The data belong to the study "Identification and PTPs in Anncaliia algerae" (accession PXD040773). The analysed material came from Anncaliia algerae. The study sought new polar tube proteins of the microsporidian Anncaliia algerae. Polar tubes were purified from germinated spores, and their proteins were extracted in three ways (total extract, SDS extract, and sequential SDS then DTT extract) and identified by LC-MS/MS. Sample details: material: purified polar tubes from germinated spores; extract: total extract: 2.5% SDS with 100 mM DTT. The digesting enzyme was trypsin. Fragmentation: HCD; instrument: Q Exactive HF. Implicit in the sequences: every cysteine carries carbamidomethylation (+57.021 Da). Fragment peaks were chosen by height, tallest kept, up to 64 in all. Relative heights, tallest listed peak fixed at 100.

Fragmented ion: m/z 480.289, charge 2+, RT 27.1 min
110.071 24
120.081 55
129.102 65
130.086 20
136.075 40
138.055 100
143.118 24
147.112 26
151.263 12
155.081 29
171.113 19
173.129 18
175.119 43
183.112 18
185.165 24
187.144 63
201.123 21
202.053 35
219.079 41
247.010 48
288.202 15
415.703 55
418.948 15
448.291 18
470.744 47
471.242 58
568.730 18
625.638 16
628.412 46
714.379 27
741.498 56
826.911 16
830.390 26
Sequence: AM[Oxidation]INLLLR
Estimated probability: 98%
Modifications: oxidation on M2; Monoisotopic mass: 958.5634 Da; Share of listed intensity explained: 22%; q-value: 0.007; Source protein: Coatomer subunit beta (H312_01596, A0A059F1Z9); Location: 463-470; Observed mass: 958.563 Da
Peak labels:
| m/z | ion |
|---|---|
| 155.081 | b2-CH4SO |
| 175.119 | y1 |
| 219.079 | b2 |
| 288.202 | y2 |
| 448.291 | precursor-CH4SO++ |
| 628.412 | y5 |
| 741.498 | y6 |